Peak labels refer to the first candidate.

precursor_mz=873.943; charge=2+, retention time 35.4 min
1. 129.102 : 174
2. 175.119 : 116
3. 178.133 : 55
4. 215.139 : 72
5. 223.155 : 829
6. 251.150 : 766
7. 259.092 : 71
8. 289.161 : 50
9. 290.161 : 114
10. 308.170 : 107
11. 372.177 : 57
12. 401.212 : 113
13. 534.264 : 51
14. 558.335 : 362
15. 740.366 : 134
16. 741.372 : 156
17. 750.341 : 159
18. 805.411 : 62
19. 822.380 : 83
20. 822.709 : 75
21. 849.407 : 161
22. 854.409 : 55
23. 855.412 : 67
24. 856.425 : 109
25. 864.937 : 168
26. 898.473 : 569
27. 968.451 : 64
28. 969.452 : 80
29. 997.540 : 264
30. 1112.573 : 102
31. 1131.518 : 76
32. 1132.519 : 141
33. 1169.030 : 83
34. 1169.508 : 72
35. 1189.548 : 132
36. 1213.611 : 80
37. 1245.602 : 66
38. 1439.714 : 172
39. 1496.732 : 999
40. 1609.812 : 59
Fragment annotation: -
Hits: not identified
Measured neutral mass: 1745.871 Da

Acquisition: The protease here was trypsin.